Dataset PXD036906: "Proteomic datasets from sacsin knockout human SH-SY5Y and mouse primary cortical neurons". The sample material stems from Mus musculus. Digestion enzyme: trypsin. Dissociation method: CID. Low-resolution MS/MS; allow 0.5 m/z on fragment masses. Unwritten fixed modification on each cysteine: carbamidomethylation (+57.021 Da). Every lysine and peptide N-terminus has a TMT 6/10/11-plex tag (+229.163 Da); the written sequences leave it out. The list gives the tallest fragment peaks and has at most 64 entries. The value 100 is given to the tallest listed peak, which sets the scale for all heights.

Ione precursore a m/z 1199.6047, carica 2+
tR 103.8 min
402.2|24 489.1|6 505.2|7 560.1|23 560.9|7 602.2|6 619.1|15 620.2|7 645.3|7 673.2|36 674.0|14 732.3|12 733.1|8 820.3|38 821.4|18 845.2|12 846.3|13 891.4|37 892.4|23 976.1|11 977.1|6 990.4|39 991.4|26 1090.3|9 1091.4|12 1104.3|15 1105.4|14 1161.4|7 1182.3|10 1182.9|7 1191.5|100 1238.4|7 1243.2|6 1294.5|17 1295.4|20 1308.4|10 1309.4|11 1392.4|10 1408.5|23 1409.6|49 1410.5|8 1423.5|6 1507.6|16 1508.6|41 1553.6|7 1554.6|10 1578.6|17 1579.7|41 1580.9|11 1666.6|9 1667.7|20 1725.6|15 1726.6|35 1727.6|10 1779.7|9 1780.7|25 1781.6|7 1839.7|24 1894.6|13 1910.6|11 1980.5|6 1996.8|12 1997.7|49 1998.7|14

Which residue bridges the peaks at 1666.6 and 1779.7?
They sit 113.1 apart, and that matches leucine or isoleucine (L/I) (residue mass 113.1).

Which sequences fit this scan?
* GDSALFAVNGFNMLINGGSER (0.99)

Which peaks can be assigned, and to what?
489.1 → b3
505.2 → y5
560.1 → b4
560.9 → b4 iso1
602.2 → y6-NH3
619.1 → y6
620.2 → y6 iso1
645.3 → a5
673.2 → b5
674.0 → b5 iso1
732.3 → y7
820.3 → b6
821.4 → b6 iso1
845.2 → y8
891.4 → b7
892.4 → b7 iso1
990.4 → b8
991.4 → b8 iso1
1090.3 → y10
1104.3 → b9
1161.4 → b10
1191.5 → p-NH3^2
1294.5 → y12
1308.4 → b11
1408.5 → y13
1507.6 → y14
1553.6 → b13
1578.6 → y15
1666.6 → b14
1725.6 → y16
1779.7 → b15
1996.8 → y19

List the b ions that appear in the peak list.
b3, b4, b5, b6, b7, b8, b9, b10, b11, b13, b14 and b15.

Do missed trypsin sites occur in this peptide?
There are none.

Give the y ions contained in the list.
y5, y6, y7, y8, y10, y12, y13, y14, y15, y16 and y19.